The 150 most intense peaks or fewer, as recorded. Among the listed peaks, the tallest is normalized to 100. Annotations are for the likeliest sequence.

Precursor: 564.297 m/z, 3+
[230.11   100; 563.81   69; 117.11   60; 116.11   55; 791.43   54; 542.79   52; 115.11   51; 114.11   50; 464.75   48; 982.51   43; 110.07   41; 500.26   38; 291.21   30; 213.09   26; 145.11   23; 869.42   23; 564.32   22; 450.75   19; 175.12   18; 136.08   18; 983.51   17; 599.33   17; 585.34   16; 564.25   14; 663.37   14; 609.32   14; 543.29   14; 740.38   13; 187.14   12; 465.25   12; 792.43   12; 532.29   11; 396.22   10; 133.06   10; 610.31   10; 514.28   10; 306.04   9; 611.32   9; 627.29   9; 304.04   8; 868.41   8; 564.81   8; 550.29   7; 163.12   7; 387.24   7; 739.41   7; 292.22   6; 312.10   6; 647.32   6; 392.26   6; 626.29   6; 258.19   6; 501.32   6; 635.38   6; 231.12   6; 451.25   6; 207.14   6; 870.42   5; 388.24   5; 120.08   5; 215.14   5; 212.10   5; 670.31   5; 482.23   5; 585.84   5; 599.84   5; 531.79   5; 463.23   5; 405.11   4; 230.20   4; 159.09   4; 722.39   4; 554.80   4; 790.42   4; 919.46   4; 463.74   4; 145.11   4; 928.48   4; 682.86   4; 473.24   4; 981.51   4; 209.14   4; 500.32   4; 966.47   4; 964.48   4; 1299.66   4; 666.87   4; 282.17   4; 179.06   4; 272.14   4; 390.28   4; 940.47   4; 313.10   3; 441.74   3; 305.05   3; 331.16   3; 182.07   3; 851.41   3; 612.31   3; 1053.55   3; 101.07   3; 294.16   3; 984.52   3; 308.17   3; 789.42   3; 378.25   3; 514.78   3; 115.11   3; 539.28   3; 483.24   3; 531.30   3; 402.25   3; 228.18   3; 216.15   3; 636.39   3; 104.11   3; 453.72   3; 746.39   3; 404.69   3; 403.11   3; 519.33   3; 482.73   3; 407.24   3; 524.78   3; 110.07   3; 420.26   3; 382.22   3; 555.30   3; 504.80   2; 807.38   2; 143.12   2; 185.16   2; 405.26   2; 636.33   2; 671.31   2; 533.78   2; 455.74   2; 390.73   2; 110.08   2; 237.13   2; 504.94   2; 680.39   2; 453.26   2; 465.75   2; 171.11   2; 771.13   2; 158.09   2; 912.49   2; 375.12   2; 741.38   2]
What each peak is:
133.06: y1 +N
230.11: y2 +P
331.16: y3 +T
282.17: b1 +[+144.1021]-H
550.29: b5
663.37: b6 +L
791.43: b7 +Q
928.48: b8 +H
464.75: b8++
514.28: b9++ +V
542.79: b10++ +G
599.33: b11++ +L
212.10: y2-H2O
213.09: y2-NH3
455.74: b8-H2O++
533.78: b10-H2O++
722.39: b13-H2O++
635.38: a6
143.12: int(GL-CO)
171.11: int(GL)
209.14: int(HV-CO)
237.13: int(HV)
294.16: int(HVG)
407.24: int(HVGL)
101.07: Q immonium
110.07: H immonium
136.08: Y immonium
145.11: intact tag
114.11: reporter
115.11: reporter
115.11: reporter
116.11: reporter
117.11: reporter
231.12: y2 isotope
465.25: b8++ isotope
465.75: b8++ 2nd isotope
514.78: b9++ isotope
543.29: b10++ isotope
599.84: b11++ isotope
792.43: b7 isotope
Sequence: [+144.1021]-HGGPGLQHVGLYTPN
P(correct): 99%
Molecular formula: C73[13C]3H115N22[15N]O21
Calculated mass: 1689.8709 Da
Explained intensity: 50%
Protein: 4-hydroxyphenylpyruvate dioxygenase-like protein (Hpdl, Q8K248)
Position in protein: 251-265
Observed mass: 1689.869 Da
Order not fixed by the main ion series: G2-G5

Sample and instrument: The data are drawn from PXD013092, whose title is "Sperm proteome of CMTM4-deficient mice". Species sampled: Mus musculus. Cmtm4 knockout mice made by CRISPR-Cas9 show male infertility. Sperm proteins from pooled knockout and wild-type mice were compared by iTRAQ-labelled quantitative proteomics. Proteins were subjected to digestion with trypsin. What were the spectra measured on? Q Exactive.